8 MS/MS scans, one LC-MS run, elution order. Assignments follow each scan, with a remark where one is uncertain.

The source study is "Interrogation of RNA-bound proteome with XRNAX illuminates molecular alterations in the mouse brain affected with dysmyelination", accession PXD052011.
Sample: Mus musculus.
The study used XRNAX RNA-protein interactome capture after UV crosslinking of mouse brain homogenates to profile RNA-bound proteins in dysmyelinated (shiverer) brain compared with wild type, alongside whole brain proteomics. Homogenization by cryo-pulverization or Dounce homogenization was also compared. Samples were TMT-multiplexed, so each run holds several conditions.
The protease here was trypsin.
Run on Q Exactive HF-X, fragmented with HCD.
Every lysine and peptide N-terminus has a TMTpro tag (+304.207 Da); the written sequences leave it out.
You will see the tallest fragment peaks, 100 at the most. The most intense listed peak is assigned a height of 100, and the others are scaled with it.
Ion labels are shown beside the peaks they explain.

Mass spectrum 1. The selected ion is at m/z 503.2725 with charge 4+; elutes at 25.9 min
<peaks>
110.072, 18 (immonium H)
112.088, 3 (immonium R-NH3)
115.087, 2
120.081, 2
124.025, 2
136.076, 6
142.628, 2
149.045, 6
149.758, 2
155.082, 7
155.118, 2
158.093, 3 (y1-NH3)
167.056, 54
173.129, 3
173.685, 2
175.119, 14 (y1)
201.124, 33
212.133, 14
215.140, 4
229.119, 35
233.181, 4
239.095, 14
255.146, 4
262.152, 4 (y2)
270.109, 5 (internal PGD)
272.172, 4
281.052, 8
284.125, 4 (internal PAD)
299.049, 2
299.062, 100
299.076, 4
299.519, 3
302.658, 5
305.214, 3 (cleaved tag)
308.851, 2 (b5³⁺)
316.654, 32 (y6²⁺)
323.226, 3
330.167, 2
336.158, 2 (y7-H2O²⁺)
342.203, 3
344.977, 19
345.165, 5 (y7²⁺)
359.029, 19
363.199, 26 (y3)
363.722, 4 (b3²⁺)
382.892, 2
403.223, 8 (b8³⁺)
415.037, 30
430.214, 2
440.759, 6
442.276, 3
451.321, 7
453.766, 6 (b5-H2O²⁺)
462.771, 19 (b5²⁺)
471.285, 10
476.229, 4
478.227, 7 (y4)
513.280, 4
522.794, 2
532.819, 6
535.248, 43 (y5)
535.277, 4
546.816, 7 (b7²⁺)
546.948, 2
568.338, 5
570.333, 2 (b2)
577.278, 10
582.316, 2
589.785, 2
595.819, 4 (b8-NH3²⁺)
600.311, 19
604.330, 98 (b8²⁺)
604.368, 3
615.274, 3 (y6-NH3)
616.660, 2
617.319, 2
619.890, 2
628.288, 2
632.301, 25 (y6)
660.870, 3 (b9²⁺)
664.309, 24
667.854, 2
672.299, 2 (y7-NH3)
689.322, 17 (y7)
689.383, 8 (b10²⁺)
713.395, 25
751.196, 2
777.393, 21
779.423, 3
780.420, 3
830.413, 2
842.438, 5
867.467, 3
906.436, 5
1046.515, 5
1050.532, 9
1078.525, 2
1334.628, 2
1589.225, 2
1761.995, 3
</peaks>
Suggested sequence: QHRPTPADLGPGDTSR isolated at M+1 [99%]
Modifications: only the fixed ones
Calculated monoisotopic mass: 2008.0411 Da
Protein: Centrosomal protein of 170 kDa protein B (Cep170b, Q80U49)

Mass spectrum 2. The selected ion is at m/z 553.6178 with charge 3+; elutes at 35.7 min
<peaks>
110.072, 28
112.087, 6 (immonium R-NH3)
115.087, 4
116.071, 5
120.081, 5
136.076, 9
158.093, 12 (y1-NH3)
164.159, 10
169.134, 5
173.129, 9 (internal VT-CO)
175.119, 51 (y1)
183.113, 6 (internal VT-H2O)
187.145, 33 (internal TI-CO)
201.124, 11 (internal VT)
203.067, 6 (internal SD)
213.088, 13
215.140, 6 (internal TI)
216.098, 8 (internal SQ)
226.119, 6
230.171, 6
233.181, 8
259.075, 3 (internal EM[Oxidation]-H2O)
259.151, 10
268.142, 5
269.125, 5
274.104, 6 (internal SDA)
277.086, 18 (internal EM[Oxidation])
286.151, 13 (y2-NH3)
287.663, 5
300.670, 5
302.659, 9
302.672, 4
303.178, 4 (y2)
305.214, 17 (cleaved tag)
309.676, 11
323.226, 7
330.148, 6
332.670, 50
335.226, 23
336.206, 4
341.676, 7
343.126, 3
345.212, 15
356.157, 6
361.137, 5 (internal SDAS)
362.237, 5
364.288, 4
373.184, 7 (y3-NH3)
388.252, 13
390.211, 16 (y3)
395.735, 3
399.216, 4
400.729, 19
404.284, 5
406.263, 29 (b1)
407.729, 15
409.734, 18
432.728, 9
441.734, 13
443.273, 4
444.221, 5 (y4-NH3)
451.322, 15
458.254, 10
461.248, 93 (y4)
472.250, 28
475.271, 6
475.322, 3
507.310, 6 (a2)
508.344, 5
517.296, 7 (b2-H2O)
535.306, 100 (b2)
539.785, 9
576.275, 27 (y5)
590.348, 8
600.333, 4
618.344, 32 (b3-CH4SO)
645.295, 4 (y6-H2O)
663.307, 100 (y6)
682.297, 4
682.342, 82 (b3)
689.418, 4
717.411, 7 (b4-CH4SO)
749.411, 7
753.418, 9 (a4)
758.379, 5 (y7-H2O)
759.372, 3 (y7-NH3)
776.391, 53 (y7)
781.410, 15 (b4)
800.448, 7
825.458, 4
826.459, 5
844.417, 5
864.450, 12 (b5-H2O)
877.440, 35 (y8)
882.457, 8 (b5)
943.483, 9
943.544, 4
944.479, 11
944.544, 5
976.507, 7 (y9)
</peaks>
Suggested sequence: TEM[Oxidation]VTISDASQR isolated at M+1 [99%]
Modifications: oxidation on M3
Calculated monoisotopic mass: 1656.8313 Da
Protein: Band 4.1-like protein 2 (Epb41l2, O70318)

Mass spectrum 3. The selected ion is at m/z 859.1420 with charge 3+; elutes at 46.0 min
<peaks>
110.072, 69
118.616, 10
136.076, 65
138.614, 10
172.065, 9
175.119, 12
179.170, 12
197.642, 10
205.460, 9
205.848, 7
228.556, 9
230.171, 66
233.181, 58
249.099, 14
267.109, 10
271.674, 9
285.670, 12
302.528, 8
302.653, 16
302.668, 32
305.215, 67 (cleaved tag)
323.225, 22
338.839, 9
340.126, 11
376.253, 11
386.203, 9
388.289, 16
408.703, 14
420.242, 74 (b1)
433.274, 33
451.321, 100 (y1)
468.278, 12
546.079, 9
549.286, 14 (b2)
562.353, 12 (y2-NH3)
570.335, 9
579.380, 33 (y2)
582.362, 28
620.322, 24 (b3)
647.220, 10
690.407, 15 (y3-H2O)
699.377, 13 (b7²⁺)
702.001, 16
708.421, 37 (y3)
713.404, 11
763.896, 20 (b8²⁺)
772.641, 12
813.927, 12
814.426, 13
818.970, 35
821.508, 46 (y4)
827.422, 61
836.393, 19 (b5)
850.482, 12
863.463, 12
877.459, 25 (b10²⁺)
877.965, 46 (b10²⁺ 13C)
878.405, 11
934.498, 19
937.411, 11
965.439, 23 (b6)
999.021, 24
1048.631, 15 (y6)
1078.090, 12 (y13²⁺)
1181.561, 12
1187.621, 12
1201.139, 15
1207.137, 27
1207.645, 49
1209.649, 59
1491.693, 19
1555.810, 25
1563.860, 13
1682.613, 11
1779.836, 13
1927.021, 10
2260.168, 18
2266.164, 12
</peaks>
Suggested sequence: DEASEEKEQVLEQK isolated at M+1 [90%]
Modifications: only the fixed ones
Calculated monoisotopic mass: 2573.4006 Da
Protein: Microtubule-associated protein 1A (Map1a, Q9QYR6)

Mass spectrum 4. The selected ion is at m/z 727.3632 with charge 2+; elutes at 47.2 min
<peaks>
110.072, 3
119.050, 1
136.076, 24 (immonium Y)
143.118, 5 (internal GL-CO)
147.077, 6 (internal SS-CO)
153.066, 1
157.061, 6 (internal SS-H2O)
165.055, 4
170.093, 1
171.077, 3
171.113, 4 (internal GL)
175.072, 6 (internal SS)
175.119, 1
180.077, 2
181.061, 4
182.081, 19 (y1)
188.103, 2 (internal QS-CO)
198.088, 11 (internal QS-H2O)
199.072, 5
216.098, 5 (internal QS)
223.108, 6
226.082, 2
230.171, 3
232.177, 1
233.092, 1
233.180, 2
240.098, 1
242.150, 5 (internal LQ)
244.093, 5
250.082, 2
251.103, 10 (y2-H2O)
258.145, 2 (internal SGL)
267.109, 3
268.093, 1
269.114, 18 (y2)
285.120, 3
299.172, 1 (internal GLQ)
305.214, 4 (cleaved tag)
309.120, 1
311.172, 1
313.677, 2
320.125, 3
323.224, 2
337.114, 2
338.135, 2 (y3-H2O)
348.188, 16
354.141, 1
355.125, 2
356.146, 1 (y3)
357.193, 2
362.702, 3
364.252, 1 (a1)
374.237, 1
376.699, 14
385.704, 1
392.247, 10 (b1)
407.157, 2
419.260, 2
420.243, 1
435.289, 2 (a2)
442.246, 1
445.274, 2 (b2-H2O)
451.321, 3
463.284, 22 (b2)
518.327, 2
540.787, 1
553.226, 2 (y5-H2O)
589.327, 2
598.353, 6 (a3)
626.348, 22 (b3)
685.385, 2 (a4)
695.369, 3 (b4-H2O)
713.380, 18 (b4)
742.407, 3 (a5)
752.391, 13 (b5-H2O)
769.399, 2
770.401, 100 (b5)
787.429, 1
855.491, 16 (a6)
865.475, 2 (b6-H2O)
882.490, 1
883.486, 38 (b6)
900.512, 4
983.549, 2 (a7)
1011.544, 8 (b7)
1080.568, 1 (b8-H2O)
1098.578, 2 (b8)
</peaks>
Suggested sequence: SAYSGLQSSSY [99%]
Modifications: only the fixed ones
Calculated monoisotopic mass: 1452.7057 Da
Protein: Neurofilament light polypeptide (Nefl, P08551)
Termini: one end was not made by the enzyme

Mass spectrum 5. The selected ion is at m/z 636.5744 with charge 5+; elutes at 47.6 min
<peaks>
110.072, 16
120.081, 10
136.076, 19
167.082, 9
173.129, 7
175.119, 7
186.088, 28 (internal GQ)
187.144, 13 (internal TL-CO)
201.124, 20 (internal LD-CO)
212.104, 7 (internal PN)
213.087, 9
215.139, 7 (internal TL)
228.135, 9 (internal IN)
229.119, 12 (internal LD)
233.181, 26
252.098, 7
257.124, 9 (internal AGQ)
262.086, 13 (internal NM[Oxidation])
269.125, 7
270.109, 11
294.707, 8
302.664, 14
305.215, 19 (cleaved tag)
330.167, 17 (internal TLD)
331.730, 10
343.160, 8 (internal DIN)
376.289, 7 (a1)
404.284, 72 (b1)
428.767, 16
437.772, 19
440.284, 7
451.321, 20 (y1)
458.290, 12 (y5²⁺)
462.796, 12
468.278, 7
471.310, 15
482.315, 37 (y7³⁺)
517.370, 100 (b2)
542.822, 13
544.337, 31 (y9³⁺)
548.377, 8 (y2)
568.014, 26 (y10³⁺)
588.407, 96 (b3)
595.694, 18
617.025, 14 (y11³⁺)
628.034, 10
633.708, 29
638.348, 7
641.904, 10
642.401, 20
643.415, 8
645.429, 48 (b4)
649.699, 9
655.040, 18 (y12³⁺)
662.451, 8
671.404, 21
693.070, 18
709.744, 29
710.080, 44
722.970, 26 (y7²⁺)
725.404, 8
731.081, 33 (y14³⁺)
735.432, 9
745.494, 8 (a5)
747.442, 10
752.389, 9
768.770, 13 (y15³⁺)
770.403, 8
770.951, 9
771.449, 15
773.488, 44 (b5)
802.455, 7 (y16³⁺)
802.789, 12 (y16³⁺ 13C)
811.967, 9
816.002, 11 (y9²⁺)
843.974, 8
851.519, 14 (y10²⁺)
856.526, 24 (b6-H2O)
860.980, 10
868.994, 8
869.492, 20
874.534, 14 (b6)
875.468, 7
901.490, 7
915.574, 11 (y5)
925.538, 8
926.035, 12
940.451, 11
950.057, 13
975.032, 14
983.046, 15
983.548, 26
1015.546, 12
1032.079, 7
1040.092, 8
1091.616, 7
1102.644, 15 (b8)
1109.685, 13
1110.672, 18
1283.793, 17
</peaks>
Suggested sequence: VLAGQTLDINM[Oxidation]AGEPKPNRPK isolated at M+1 [98%]
Modifications: oxidation on M11
Calculated monoisotopic mass: 3176.8161 Da
Protein: RNA-binding protein Raly (Raly, Q64012)

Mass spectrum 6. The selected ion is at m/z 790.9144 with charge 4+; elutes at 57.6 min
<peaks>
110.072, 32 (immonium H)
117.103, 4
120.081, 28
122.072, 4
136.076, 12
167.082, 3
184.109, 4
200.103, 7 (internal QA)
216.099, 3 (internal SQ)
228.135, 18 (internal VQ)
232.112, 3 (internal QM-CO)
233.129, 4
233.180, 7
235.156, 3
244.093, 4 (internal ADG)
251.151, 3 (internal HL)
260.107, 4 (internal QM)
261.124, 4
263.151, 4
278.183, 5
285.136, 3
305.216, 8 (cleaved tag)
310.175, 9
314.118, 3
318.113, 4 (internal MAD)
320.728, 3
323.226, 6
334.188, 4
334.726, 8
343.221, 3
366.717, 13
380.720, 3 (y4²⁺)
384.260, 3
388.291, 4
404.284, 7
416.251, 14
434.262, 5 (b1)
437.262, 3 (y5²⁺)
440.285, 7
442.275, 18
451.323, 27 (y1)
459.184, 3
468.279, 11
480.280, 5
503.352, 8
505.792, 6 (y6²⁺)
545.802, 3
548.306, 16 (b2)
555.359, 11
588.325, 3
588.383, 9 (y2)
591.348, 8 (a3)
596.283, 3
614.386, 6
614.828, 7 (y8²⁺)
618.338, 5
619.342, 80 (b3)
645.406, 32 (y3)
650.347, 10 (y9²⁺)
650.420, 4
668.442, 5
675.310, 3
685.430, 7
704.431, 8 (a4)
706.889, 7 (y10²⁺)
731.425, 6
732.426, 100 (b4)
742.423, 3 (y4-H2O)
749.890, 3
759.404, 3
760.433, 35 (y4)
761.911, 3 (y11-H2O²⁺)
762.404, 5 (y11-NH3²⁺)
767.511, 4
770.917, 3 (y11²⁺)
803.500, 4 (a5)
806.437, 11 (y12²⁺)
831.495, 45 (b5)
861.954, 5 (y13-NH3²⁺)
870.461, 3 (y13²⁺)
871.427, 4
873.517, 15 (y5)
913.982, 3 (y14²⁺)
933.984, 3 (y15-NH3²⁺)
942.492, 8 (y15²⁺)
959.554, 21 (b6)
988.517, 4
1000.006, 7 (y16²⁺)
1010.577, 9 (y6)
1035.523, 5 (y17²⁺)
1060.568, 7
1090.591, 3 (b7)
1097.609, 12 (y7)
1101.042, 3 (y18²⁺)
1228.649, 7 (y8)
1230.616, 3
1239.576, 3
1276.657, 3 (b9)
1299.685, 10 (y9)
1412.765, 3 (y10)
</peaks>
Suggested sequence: ENALVQMADGSQAQLAMSHLN[Deamidated]GHK isolated at M+1 [90%]
Modifications: deamidation on N21
Calculated monoisotopic mass: 3158.6098 Da
Protein: Polypyrimidine tract-binding protein 1 (Ptbp1, P17225)

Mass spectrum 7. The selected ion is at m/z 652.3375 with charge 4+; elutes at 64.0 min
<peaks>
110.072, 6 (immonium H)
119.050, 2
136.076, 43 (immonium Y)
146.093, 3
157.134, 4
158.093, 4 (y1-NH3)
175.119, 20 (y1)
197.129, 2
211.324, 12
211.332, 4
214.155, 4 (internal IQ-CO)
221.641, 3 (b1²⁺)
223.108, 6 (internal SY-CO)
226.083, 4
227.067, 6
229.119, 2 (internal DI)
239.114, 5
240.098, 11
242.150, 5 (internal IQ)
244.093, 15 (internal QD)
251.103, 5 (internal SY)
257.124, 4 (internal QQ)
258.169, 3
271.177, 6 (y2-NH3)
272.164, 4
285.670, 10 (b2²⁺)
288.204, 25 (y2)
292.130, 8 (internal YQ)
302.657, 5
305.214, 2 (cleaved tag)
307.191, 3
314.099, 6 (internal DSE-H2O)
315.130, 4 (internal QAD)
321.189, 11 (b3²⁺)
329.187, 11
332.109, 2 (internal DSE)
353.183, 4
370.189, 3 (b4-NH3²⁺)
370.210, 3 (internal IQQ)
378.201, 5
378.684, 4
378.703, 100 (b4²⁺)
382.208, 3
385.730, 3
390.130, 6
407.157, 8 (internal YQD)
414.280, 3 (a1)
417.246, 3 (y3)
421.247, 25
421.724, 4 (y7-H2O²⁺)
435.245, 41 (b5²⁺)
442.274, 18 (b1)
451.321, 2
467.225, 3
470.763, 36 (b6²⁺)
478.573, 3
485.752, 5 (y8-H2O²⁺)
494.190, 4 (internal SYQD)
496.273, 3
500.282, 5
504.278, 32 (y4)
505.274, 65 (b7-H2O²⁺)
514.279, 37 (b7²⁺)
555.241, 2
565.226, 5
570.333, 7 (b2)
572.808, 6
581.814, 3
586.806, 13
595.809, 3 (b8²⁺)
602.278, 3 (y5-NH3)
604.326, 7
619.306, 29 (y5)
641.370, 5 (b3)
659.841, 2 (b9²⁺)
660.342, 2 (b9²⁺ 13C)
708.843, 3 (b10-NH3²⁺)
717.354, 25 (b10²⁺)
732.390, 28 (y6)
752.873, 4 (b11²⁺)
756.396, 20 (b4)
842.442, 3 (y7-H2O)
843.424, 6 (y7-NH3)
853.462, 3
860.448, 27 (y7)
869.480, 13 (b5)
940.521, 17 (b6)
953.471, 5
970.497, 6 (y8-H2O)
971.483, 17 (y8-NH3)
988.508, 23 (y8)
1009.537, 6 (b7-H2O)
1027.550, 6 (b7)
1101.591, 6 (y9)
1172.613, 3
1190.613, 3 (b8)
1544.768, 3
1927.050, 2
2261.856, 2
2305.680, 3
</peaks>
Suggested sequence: HQADIASYQDAIQQLDSELR isolated at M+1 [99%]
Modifications: only the fixed ones
Calculated monoisotopic mass: 2604.3104 Da
Protein: Neurofilament heavy polypeptide (Nefh, P19246)

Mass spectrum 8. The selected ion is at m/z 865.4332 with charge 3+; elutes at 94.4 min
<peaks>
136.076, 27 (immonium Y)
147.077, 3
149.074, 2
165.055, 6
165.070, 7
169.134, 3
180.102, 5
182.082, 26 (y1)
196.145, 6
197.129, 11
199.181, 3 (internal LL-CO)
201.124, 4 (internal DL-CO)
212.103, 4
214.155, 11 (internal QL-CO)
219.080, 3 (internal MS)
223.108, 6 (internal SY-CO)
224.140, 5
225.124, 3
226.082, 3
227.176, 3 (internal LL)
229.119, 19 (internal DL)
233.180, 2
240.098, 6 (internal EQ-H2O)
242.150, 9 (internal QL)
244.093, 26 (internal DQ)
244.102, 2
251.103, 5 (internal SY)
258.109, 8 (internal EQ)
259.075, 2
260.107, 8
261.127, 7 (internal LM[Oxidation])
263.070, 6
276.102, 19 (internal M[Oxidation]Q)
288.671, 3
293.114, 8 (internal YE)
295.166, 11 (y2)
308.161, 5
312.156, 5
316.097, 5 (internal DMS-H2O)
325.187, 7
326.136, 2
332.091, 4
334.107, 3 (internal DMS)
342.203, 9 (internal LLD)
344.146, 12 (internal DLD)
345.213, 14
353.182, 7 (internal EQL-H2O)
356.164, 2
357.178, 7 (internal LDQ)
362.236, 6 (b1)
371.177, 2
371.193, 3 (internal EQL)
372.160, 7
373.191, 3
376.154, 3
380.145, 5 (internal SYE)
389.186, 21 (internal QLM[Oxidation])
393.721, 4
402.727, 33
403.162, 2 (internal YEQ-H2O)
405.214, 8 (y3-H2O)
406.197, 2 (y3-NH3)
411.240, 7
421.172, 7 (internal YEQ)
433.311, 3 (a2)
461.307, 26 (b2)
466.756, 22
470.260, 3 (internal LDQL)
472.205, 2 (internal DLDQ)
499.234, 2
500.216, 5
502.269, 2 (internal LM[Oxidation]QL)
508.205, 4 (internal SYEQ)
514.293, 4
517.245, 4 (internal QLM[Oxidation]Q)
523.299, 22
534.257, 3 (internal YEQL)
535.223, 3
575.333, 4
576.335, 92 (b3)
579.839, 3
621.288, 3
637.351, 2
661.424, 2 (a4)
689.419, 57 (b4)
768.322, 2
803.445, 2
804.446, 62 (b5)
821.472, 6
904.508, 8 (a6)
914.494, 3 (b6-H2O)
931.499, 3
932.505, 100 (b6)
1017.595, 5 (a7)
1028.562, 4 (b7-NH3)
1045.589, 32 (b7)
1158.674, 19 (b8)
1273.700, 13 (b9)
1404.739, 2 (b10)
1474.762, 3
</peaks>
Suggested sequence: GVDLDQLLDMSYEQLM[Oxidation]QLY [80%] / GVDLDQLLDM[Oxidation]SYEQLMQLY [15%]
Positional isomers that this scan does not fully resolve.
Protein: Small ribosomal subunit protein uS19 (Rps15, P62843)